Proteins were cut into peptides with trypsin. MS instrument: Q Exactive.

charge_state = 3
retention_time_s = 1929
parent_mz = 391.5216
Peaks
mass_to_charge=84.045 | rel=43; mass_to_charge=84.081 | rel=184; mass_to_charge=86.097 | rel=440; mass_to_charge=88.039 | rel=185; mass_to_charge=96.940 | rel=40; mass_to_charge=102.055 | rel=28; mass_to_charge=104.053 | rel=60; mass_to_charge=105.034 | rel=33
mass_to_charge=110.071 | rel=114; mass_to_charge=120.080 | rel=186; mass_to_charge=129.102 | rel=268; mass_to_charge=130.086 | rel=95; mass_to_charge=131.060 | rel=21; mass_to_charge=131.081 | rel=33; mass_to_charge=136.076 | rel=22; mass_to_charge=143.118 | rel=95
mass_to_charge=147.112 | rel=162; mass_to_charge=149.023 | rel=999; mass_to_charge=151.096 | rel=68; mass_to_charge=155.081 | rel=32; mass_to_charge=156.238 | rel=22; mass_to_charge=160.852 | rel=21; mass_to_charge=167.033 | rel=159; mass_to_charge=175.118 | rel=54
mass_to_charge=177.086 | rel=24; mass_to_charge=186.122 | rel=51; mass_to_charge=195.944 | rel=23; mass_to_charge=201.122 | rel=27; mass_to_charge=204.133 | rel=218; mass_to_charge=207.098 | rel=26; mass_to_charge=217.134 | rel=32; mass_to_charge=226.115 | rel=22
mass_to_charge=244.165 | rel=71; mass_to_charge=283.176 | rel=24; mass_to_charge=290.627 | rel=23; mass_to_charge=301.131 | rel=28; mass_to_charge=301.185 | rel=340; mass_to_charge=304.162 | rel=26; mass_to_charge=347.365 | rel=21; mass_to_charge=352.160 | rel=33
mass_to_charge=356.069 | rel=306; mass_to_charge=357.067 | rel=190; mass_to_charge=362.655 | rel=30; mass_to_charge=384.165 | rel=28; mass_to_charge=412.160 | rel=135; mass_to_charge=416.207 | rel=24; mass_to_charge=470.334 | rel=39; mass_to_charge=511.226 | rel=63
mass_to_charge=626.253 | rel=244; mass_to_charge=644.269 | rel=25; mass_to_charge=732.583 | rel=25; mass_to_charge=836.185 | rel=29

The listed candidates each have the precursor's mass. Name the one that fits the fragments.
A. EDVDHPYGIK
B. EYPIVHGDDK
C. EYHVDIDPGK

C, i.e. EYHVDIDPGK.

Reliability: near certain, 99%
Assigned peaks: 147.11 is y1; 204.13 is y2; 301.19 is y3; 151.10 is y3²⁺; 644.27 is b5; 129.10 is y1-H2O; 130.09 is y1-NH3; 186.12 is y2-H2O; 283.18 is y3-H2O; 412.16 is b3-H2O; 511.23 is b4-H2O; 626.25 is b5-H2O; 102.06 is a1; 352.16 is HVD internal; 84.05 is E-H2O immonium; 84.08 is K-NH3 immonium; 86.10 is L/I immonium; 88.04 is D immonium; 110.07 is H immonium; 136.08 is Y immonium